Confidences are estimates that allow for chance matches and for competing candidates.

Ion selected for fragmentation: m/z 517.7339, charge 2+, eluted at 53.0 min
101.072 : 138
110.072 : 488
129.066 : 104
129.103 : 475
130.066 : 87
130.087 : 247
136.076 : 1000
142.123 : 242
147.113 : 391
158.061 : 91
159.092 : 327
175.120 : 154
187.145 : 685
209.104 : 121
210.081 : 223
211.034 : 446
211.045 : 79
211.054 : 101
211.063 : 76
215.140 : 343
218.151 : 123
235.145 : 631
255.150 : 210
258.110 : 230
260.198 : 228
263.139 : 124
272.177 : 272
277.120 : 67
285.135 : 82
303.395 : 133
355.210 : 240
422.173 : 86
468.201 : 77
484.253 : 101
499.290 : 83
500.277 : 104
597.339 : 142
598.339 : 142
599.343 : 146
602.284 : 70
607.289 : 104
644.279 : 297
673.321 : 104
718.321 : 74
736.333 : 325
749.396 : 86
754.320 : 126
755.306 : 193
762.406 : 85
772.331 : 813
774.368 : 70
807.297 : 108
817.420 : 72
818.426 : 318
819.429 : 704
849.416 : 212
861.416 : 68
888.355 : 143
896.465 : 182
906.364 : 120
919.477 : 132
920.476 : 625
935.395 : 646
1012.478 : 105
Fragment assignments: 147.11 [y1 +K], 772.33 [y6], 935.40 [y7 +Y], 468.20 [y7^2], 263.14 [b2 +VY], 888.36 [b7], 129.10 [y1-18], 130.09 [y1-17], 754.32 [y6-18], 755.31 [y6-17], 235.15 [a2], 101.07 [immonium Q], 136.08 [immonium Y]
Sequence: VYQSLC[Carbamidomethyl]DK with a sodium ion in place of a proton (+21.982 Da) (unlocalised) (prob. 0.90)
Neutral mass: 1033.453 Da

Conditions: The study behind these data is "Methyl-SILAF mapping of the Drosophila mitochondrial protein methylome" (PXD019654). Sample: Drosophila melanogaster. The study maps mitochondrial protein methylation in Drosophila larvae using stable isotope labelling of amino acids in flies (methyl-SILAF) on holidic food. These runs appear to test whether folate species contribute methyl groups to proteins: larvae were fed heavy-labelled serine and total lysates were compared with a background run. Proteins were proteolysed with trypsin. The data were collected using HCD fragmentation.